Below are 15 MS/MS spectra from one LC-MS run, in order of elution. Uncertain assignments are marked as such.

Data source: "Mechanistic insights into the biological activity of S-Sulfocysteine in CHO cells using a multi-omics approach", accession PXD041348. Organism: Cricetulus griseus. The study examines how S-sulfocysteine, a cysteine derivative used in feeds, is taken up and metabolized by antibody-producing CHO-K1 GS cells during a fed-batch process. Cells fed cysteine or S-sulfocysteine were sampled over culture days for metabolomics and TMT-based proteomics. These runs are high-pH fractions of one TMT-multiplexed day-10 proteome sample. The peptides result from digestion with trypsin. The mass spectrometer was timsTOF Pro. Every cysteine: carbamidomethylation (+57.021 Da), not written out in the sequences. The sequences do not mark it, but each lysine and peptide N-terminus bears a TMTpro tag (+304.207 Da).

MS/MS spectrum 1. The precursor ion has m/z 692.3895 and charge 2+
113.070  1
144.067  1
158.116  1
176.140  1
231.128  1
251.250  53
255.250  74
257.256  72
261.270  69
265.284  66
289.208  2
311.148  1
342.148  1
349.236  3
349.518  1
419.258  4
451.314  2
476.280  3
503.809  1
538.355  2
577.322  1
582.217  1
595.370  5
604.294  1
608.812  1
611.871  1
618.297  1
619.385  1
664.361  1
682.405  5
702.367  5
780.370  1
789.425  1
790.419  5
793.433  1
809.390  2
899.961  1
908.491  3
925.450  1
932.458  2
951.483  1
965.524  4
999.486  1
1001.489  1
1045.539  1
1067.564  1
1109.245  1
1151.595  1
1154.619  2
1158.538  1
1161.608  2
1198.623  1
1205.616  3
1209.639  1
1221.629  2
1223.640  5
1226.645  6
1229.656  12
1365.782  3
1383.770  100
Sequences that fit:
1. NGPESGSK	90%
Modifications: only the fixed ones
Chemical formula: C46[13C]14H100N12[15N]4O20
Mass error: -0.5 ppm
Share of listed intensity explained: 24%
Backbone bonds with an ion: 6 of 7
Observed mass: 1382.764 Da
Peak annotations:
451.314,y1
538.355,y2
595.370,y3
682.405,y4
908.491,y6
965.524,y7
419.258,b1
476.280,b2
702.367,b4
793.433,y5-H2O
1383.770,precursor

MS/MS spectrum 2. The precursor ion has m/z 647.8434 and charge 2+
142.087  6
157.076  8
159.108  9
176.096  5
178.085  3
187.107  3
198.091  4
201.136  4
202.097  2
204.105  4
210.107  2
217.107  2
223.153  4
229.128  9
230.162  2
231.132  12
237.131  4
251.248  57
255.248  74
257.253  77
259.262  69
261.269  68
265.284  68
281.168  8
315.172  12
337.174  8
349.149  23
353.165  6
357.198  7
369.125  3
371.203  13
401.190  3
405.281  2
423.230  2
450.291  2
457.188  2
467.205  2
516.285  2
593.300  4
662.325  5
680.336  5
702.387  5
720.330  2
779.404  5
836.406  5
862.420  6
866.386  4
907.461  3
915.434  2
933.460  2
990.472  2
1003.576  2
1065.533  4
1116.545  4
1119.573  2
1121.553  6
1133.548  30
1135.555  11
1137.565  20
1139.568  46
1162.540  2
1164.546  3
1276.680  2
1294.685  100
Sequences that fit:
1. GACSVGANVR	90%
Modifications: only the fixed ones
Chemical formula: C46[13C]7H92N16[15N]2O17S
Mass error: -4.8 ppm
Share of listed intensity explained: 18%
Backbone bonds with an ion: 6 of 9
Observed mass: 1293.672 Da
Peak annotations:
516.285,y5
702.387,y7
862.420,y8
933.460,y9
593.300,b3
680.336,b4
779.404,b5
907.461,b7
371.203,y3-NH3
915.434,y9-H2O
662.325,b4-H2O
405.281,a2
1294.685,precursor

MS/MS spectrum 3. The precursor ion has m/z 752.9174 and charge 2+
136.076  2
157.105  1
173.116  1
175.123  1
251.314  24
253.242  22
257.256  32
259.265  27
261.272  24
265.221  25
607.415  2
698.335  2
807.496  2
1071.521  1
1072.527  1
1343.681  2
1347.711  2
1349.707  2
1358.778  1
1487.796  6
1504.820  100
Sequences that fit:
1. YDDAERK	90%
Modifications: only the fixed ones
Chemical formula: C53[13C]14H107N13[15N]4O21
Mass error: +1.6 ppm
Share of listed intensity explained: 38%
Backbone bonds with an ion: 2 of 6
Observed mass: 1503.820 Da
Peak annotations:
607.415,y2
807.496,y4
698.335,b3
1504.820,precursor
136.076,immonium Y

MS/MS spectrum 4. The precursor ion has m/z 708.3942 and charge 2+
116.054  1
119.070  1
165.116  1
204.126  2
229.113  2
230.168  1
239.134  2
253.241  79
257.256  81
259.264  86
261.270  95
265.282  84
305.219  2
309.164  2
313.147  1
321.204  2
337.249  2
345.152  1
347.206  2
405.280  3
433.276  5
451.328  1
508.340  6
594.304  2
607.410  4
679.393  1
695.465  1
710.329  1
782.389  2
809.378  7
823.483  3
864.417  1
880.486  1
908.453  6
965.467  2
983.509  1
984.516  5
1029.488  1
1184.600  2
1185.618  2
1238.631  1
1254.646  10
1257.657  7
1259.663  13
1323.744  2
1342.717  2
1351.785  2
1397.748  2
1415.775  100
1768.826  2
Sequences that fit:
1. QCDTVGK	90%
Modifications: only the fixed ones
Chemical formula: C47[13C]14H104N12[15N]4O19S
Mass error: +0.2 ppm
Share of listed intensity explained: 21%
Backbone bonds with an ion: 5 of 6
Observed mass: 1414.774 Da
Peak annotations:
508.340,y2
607.410,y3
823.483,y5
983.509,y6
433.276,b1
809.378,b4
908.453,b5
965.467,b6
405.280,a1
1415.775,precursor

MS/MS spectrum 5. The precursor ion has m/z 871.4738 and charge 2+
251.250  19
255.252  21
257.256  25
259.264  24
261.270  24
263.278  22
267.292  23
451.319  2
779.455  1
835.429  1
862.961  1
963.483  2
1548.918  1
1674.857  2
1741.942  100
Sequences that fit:
1. CEQLQAEQK	90%
Modifications: only the fixed ones
Chemical formula: C61[13C]14H126N16[15N]4O24S
Mass error: +0.3 ppm
Share of listed intensity explained: 40%
Backbone bonds with an ion: 3 of 8
Observed mass: 1740.933 Da
Peak annotations:
451.319,y1
779.455,y4
835.429,b4
963.483,b5
862.961,precursor-NH3(2+)
1741.942,precursor

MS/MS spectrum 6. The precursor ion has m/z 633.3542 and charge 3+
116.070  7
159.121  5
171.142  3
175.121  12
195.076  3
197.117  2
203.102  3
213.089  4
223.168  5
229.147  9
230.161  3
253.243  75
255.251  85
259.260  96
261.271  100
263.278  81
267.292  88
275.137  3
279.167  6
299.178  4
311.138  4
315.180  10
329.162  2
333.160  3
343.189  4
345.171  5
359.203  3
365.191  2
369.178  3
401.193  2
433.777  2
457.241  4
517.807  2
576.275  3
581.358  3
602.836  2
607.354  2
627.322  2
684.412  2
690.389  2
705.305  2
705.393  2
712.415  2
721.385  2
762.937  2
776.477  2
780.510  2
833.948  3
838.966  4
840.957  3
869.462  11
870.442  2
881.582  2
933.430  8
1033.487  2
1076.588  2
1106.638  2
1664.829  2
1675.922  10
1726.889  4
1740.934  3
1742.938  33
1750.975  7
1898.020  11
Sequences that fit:
1. KEVVEETENGR	90%
Modifications: only the fixed ones
Chemical formula: C68[13C]14H138N18[15N]4O28
Mass error: +0.3 ppm
Share of listed intensity explained: 4%
Backbone bonds with an ion: 7 of 10
Observed mass: 1897.041 Da
Peak annotations:
175.121,y1
576.275,y5
705.305,y6
933.430,y8
433.777,b2(2+)
712.415,b7(2+)
833.948,b9(2+)
329.162,y3-NH3

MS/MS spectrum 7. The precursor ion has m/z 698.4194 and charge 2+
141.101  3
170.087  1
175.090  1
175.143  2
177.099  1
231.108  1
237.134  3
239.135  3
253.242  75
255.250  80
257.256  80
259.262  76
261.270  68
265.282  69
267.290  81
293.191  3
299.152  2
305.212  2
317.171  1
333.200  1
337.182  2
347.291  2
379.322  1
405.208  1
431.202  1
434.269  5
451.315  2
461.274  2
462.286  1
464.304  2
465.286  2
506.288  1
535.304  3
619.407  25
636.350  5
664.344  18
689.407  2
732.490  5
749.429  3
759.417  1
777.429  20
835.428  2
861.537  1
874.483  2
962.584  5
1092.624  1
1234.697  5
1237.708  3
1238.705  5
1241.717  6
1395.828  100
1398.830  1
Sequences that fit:
1. ETELPAK	45%
2. ETEIPAK	45%
Observed mass: 1394.824 Da
Peak annotations for the first candidate:
451.315,y1
619.407,y3
732.490,y4
861.537,y5
962.584,y6
535.304,b2
664.344,b3
777.429,b4
874.483,b5
759.417,b4-H2O
636.350,a3
749.429,a4
689.407,precursor-H2O(2+)
1395.828,precursor
305.212,cleaved tag

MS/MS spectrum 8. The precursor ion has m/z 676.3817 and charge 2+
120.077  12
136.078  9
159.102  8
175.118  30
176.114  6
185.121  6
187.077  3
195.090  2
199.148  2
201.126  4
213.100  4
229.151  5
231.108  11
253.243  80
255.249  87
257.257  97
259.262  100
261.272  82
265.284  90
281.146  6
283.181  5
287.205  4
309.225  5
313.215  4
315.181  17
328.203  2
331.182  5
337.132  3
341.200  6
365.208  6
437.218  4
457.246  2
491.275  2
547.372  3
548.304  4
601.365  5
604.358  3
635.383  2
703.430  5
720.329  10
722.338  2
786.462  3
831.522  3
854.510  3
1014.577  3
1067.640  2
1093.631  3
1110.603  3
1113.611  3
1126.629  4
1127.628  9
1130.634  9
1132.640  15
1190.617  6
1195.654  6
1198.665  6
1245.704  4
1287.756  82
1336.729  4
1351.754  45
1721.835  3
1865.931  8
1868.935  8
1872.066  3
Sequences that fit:
1. EGLVM(+15.99)VEVR	90%
Modifications: oxidation on M5
Chemical formula: C52[13C]7H103N13[15N]2O18S
Mass error: -1.0 ppm
Share of listed intensity explained: 9%
Backbone bonds with an ion: 4 of 8
Observed mass: 1350.749 Da
Peak annotations:
175.118,y1
491.275,b2
604.358,b3
703.430,b4
854.510,y8-CH4SO
1014.577,b7-CH4SO
1351.754,precursor

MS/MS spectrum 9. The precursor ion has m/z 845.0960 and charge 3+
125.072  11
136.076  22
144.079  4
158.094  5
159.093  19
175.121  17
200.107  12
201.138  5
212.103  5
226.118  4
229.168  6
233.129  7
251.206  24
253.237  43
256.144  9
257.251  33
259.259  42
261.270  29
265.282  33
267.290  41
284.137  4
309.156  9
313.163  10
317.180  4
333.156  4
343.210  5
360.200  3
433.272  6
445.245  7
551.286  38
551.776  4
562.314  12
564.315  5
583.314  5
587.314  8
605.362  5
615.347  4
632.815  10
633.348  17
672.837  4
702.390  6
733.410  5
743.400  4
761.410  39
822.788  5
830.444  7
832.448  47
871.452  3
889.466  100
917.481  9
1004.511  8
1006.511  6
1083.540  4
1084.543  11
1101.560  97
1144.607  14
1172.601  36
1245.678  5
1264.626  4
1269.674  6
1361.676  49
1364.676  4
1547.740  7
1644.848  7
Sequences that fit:
1. QEAQAGPWPYPSSQTQQAVR	99%
Modifications: only the fixed ones
Chemical formula: C105[13C]7H170N30[15N]2O35
Mass error: -0.8 ppm
Share of listed intensity explained: 62%
Backbone bonds with an ion: 15 of 19
Observed mass: 2532.266 Da
Peak annotations:
175.121,y1
702.390,y6
830.444,y7
917.481,y8
1004.511,y9
1101.560,y10
551.286,y10(2+)
1264.626,y11
632.815,y11(2+)
1361.676,y12
1547.740,y13
433.272,b1
562.314,b2
633.348,b3
761.410,b4
832.448,b5
889.466,b6
1172.601,b8
158.094,y1-NH3
1083.540,y10-H2O
1084.543,y10-NH3
672.837,y12-NH3(2+)
615.347,b3-H2O
743.400,b4-H2O
871.452,b6-H2O
605.362,a3
733.410,a4
1144.607,a8
226.118,AGP internal
256.144,PW-CO internal
284.137,PW internal
136.076,immonium Y
159.093,immonium W

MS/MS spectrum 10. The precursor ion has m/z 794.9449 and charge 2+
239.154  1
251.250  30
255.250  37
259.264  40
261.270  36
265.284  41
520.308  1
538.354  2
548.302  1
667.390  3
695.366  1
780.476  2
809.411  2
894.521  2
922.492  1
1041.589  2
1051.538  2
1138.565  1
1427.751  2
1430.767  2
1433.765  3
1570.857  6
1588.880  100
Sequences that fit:
1. NEFNLESK	90%
Modifications: only the fixed ones
Chemical formula: C58[13C]14H115N13[15N]4O22
Mass error: -0.1 ppm
Share of listed intensity explained: 38%
Backbone bonds with an ion: 6 of 7
Observed mass: 1587.875 Da
Peak annotations:
538.354,y2
667.390,y3
780.476,y4
894.521,y5
1041.589,y6
548.302,b2
695.366,b3
809.411,b4
922.492,b5
1051.538,b6
1138.565,b7
520.308,a2
1588.880,precursor

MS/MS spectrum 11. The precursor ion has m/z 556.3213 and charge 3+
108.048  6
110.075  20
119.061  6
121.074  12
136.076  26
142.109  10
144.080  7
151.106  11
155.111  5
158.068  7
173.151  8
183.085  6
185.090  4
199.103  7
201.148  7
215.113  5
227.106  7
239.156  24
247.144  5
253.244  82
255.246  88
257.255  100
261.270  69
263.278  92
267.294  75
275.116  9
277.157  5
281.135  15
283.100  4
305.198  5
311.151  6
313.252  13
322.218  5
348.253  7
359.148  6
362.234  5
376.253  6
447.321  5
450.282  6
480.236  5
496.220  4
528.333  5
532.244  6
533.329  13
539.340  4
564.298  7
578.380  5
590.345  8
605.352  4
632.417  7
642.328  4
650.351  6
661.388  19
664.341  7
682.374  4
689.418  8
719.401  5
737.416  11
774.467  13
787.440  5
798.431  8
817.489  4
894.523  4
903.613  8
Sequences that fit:
1. DLGALTPDEK	90%
Modifications: only the fixed ones
Chemical formula: C61[13C]14H125N13[15N]4O24
Mass error: -0.8 ppm
Share of listed intensity explained: 5%
Backbone bonds with an ion: 4 of 9
Observed mass: 1665.942 Da
Peak annotations:
533.329,b2
590.345,b3
661.388,b4
774.467,b5

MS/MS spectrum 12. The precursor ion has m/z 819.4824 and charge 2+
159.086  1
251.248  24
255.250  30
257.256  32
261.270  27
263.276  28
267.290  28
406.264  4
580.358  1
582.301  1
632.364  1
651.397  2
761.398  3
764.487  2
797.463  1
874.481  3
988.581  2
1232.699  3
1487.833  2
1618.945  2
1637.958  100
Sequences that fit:
1. TPEEILAEK	90%
Modifications: only the fixed ones
Chemical formula: C61[13C]14H126N12[15N]4O23
Mass error: -1.9 ppm
Share of listed intensity explained: 41%
Backbone bonds with an ion: 6 of 8
Observed mass: 1636.950 Da
Peak annotations:
580.358,y2
651.397,y3
764.487,y4
1232.699,y8
406.264,b1
632.364,b3
761.398,b4
874.481,b5
988.581,y6-H2O
1637.958,precursor

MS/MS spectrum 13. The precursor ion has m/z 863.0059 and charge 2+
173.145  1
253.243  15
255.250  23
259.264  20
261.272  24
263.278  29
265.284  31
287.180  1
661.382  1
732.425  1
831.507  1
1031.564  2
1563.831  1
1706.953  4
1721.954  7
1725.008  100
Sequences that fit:
1. INEAVNDLTK	60%
2. other	40%
Observed mass: 1723.997 Da
Peak annotations:
661.382,b3
732.425,b4
1725.008,precursor

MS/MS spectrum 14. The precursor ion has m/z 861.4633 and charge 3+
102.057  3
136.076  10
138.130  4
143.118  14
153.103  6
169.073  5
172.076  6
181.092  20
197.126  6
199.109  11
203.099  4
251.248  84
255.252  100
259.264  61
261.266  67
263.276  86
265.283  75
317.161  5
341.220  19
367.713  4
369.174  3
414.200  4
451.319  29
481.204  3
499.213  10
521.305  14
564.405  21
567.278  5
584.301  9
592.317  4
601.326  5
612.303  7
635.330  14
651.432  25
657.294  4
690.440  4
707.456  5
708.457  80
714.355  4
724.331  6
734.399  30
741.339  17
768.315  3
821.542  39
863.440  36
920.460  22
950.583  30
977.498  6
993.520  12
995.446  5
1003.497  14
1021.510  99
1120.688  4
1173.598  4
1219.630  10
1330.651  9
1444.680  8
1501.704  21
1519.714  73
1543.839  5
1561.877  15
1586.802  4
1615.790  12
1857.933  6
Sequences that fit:
1. SENVEGTPTENGLELGSLK	99%
Modifications: only the fixed ones
Chemical formula: C98[13C]14H186N24[15N]4O40
Mass error: -2.0 ppm
Share of listed intensity explained: 47%
Backbone bonds with an ion: 13 of 18
Observed mass: 2581.368 Da
Peak annotations:
451.319,y1
564.405,y2
651.432,y3
708.457,y4
821.542,y5
950.583,y6
1120.688,y8
1561.877,y12
635.330,b3
734.399,b4
863.440,b5
920.460,b6
1021.510,b7
1519.714,b12
690.440,y4-H2O
1003.497,b7-H2O
1330.651,b10-H2O
1444.680,b11-H2O
1501.704,b12-H2O
1615.790,b13-NH3
993.520,a7
199.109,TP internal
414.200,ENGL internal
499.213,PTENG internal

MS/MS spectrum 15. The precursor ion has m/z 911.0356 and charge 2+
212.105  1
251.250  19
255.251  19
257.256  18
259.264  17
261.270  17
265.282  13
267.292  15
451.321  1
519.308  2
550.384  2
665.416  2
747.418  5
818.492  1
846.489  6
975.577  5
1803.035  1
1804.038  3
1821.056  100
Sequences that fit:
1. VDIDVPNVDVK	90%
Modifications: only the fixed ones
Chemical formula: C69[13C]14H139N15[15N]4O25
Mass error: +1.4 ppm
Share of listed intensity explained: 50%
Backbone bonds with an ion: 6 of 10
Observed mass: 1820.057 Da
Peak annotations:
451.321,y1
550.384,y2
665.416,y3
975.577,y6
519.308,b2
747.418,b4
846.489,b5
818.492,a5
1821.056,precursor